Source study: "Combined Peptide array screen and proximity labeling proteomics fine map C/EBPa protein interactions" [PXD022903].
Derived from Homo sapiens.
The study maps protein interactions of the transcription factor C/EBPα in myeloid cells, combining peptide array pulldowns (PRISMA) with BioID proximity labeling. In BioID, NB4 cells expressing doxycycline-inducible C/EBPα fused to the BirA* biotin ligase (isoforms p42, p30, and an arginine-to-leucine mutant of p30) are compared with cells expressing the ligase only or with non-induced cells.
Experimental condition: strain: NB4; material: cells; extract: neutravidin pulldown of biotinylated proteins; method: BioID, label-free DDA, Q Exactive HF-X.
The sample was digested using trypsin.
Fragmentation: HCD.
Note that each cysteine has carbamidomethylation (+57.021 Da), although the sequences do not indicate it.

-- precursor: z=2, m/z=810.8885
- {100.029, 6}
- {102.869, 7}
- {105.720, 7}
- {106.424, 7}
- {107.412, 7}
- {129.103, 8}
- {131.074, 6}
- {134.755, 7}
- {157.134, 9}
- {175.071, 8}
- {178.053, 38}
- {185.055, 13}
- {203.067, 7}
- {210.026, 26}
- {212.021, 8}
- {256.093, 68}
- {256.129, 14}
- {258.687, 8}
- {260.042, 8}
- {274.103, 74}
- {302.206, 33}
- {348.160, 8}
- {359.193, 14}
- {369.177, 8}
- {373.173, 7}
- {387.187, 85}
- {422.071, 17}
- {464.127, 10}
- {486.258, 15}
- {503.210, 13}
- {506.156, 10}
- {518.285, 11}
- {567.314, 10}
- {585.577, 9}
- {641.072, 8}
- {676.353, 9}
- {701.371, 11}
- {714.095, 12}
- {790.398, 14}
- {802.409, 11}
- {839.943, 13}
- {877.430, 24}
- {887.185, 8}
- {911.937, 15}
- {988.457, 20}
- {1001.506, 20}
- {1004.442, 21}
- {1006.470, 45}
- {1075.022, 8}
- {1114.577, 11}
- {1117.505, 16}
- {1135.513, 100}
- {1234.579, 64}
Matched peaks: 518.285 is y4; 676.353 is y6; 790.398 is y7; 877.430 is y8; 1006.470 is y9; 1135.513 is y10; 1234.579 is y11; 203.067 is b2; 274.103 is b3; 387.187 is b4; 486.258 is b5; 129.103 is y1-H2O; 988.457 is y9-H2O; 1117.505 is y10-H2O; 185.055 is b2-H2O; 256.093 is b3-H2O; 369.177 is b4-H2O; 175.071 is a2; 359.193 is a4
Sequence: DSALVEESNGTLEEK
Confidence: 99%
Chemical formula: C66H109N17O30
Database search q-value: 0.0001
Protein: tRNA (adenine(58)-N(1))-methyltransferase non-catalytic subunit TRM6 (TRMT6, Q9UJA5)
Position in protein: 281-295
Taxon: Homo sapiens
Measured neutral mass: 1619.762 Da
Order taken from the database: D1-S2, G10-T11, L12-K15